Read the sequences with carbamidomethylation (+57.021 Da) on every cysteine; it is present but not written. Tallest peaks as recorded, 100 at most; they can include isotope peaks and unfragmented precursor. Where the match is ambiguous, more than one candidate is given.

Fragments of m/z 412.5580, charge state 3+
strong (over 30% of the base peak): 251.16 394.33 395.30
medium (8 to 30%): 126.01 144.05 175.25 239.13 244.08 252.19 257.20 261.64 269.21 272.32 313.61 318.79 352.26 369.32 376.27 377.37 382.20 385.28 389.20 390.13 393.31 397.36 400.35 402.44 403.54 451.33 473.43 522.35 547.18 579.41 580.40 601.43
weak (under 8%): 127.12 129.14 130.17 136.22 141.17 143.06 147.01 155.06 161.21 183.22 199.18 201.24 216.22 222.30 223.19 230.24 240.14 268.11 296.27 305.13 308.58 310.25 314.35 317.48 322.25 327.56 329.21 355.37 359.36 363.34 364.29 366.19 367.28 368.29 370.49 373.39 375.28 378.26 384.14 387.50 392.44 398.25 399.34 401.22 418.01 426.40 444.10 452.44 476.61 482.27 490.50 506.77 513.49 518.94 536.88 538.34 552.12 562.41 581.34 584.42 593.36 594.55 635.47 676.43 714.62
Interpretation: (+43.01)-RSDAQIHIPR
Confidence in the match: leaning, 80%
Could also be: other, doubtful, 20%
Fragment annotation: 175.25 y1+, 269.21 b2-H2O+, 272.32 y2+, 385.28 y3+ or b3-NH3+, 402.44 b3+, 473.43 b4+, 522.35 y4+, 601.43 b5+, 635.47 y5+

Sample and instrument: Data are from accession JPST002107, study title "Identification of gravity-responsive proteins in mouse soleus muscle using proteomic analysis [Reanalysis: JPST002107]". Origin (species): Mus musculus. Experimental condition: strain: C57BL/6J; material: soleus muscle; treatment: spaceflight. Enzymatic digestion was performed using trypsin. Spectrometer: LTQ Orbitrap Elite. Low-resolution MS/MS; allow 0.5 m/z on fragment masses.